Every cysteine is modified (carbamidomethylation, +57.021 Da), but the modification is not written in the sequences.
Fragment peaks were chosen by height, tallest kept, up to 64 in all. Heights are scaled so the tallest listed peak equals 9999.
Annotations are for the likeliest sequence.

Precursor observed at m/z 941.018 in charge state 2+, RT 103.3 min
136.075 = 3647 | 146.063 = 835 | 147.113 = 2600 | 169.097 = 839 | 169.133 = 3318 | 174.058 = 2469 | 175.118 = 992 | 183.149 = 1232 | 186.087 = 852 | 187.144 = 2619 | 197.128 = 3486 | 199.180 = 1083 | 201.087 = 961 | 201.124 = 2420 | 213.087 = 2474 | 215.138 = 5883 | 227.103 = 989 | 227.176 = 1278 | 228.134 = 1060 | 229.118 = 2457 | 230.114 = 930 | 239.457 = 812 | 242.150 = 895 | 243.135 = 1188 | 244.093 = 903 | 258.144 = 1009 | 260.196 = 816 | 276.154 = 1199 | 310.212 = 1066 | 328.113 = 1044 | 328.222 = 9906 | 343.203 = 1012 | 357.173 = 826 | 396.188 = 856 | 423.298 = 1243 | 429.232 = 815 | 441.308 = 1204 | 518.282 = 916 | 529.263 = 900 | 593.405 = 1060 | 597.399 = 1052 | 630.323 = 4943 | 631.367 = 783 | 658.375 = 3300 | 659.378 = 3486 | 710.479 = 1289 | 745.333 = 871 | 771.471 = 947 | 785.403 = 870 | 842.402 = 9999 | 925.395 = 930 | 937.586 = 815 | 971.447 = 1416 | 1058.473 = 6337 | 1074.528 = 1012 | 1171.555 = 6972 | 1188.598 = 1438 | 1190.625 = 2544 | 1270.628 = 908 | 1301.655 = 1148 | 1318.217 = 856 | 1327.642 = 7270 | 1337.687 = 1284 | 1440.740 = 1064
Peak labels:
mz,ion
175.118,y(1) +R
343.203,y(3) +AP
630.323,y(6) +GTE
745.333,y(7) +N[Deamidated]
842.402,y(8) +P
971.447,y(9) +E
1058.473,y(10) +S
1171.555,y(11) +L
1270.628,y(12) +V
1327.642,y(13) +G
1440.740,y(14) +L
215.138,b(2) +TL
328.222,b(3) +L
441.308,b(4) +L
710.479,b(7) +LGV
197.128,b(2)-H2O
310.212,b(3)-H2O
423.298,b(4)-H2O
593.405,b(6)-H2O
187.144,a(2)
169.097,AP internal
199.180,LL-CO internal
201.087,EA internal
201.124,LS internal
213.087,PN[Deamidated] internal
227.103,EP internal
227.176,LL internal
429.232,VLSE internal
Peptide call: TLLLLGVLSEPN[Deamidated]GTEAPR
Match confidence: confident, 99%
Elemental formula: C83H141N21O28
Intensity explained: 61%
Bond coverage: 13 of 17
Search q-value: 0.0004
Neutral mass: 1880.021 Da
Stretches of unproven order: T1-L2, G13-E15, A16-P17

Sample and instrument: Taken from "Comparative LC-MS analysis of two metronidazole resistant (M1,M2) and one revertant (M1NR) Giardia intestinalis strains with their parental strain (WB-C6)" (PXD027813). organism=Giardia lamblia ATCC 50803. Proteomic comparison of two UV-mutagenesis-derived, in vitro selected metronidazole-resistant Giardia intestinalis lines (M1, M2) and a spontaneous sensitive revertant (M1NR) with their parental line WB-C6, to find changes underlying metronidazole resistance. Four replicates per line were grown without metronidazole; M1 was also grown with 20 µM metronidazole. Sample conditions: material: trophozoite cells; medium: TYI-S-33; strain: WB-C6; genotype: parental, metronidazole sensitive. Proteins were digested with trypsin. Tandem mass spectra were obtained on Q Exactive Plus by means of HCD fragmentation.